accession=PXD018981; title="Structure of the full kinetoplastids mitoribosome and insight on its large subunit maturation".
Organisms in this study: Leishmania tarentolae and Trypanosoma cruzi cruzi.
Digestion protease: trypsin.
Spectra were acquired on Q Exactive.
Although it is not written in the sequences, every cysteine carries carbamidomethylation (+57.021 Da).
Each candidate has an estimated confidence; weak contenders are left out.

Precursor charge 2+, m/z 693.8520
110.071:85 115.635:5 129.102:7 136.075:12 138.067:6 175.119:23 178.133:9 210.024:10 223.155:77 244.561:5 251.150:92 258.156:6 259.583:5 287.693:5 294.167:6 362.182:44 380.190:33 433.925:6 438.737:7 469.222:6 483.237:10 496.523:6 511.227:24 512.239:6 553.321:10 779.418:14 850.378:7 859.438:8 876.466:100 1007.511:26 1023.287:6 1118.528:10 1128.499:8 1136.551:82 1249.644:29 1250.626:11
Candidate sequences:
1. HLEMPPEHQLR	very high
Modified residues: none
Formula: C60H95N19O17S
Mass error: +1.5 ppm
Source protein: Uncharacterized protein (C3747_31g158, A0A2V2X2Z8)
Species: Trypanosoma cruzi
Observed mass: 1385.689 Da
Order not fixed by the main ion series: P6-E7, H8-L10
Explained peaks:
110.071 85 imm H
115.635 5 ?
129.102 7 ?
136.075 12 ?
138.067 6 ?
175.119 23 y1+
178.133 9 ?
210.024 10 ?
223.155 77 a2+
244.561 5 ?
251.150 92 b2+
258.156 6 ?
259.583 5 ?
287.693 5 ?
294.167 6 ?
362.182 44 b3-H2O+
380.190 33 b3+
433.925 6 ?
438.737 7 y7++
469.222 6 ?
483.237 10 a4+
496.523 6 ?
511.227 24 b4+
512.239 6 ?
553.321 10 y4+
779.418 14 y6+
850.378 7 ?
859.438 8 y7-NH3+
876.466 100 y7+
1007.511 26 y8+
1023.287 6 ?
1118.528 10 y9-H2O+
1128.499 8 ?
1136.551 82 y9+
1249.644 29 y10+
1250.626 11 ?